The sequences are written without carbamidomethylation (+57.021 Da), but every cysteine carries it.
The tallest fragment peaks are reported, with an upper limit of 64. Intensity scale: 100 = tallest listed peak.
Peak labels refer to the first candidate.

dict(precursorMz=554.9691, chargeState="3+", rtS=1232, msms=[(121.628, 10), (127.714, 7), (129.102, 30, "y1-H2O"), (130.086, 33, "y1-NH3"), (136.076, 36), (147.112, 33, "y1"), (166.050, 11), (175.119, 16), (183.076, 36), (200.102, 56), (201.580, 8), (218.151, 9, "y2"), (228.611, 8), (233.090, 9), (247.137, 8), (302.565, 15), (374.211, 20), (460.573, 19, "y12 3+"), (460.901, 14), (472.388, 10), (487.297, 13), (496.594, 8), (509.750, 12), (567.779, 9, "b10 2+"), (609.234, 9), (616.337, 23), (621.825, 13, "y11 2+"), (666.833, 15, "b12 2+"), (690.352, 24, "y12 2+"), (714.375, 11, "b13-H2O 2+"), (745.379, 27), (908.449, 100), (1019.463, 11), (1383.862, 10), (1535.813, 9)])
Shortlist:
1. LGIHEDAQNRPTLAK, probability 0.90
Modifications: none | Calculated mass: 1661.8849 Da | Precursor mass error: +0.3 ppm | Share of listed intensity explained: 29% | Species: Aspergillus brasiliensis | Observed mass: 1661.885 Da

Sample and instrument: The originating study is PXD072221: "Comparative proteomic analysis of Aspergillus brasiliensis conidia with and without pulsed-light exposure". Sample: Aspergillus brasiliensis CBS 101740. Sample conditions: strain: CBS 101740; material: conidia; treatment: untreated control; dose: 0 J/cm2. Protein digestion was performed with trypsin. The measurements were made on Q Exactive HF.